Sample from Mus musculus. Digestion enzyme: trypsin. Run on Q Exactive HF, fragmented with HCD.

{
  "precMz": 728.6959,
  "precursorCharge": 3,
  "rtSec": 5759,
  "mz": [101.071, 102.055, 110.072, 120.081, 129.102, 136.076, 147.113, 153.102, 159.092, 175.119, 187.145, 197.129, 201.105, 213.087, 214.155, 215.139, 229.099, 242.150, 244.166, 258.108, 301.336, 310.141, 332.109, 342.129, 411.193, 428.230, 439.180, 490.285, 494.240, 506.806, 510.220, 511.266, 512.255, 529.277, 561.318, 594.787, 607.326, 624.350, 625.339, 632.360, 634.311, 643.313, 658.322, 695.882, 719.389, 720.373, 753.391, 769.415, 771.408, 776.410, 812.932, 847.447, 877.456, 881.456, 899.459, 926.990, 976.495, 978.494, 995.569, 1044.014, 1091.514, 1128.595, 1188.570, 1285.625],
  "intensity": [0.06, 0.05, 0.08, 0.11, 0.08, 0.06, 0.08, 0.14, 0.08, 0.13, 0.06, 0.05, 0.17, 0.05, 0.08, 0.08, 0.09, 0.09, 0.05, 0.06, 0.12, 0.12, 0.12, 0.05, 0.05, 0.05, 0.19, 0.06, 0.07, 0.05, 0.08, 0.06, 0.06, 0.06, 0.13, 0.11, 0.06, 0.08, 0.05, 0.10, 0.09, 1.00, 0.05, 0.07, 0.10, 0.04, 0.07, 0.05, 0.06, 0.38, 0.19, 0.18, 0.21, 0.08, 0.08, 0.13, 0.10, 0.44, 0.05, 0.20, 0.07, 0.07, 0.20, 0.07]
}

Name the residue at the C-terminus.
Arginine [R].

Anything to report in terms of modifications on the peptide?
None.

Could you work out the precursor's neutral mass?
Result 2183.066 Da; calc: (m/z − 1.00728) × 3.

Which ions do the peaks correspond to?
175.119 y1 +R, 490.285 y4 +VCL, 561.318 y5 +A, 632.360 y6 +A, 719.389 y7 +S, 776.410 y8 +G, 847.447 y9 +A, 976.495 y10 +E, 1091.514 y11 +D, 1188.570 y12 +P, 594.787 y12++, 1285.625 y13 +P, 643.313 y13++, 242.150 b2 +QI, 428.230 b3 +W, 529.277 b4 +T, 771.408 b6 +LE, 899.459 b7 +Q, 634.311 y13-H2O++, 511.266 b4-H2O, 512.255 b4-NH3, 624.350 b5-H2O, 625.339 b5-NH3, 753.391 b6-H2O, 881.456 b7-H2O, 978.494 b8-H2O, 101.071 a1, 214.155 a2, 187.145 int TL-CO, 197.129 int TL-H2O, 213.087 int PD, 215.139 int TL, 258.108 int EQ, 310.141 int PPD, 342.129 int PDE, 439.180 int PPDE, 510.220 int PPDEA, 102.055 imm. E, 159.092 imm. W

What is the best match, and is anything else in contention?
QIWTLEQPPDEAGSAAVCLR
Confidence: 99%
Lower-ranked matches: none found

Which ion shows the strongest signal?
Ion: y13++. m/z: 643.313. Corresponds to the last 13 residues (PPDEAGSAAVCLR), charge 2+.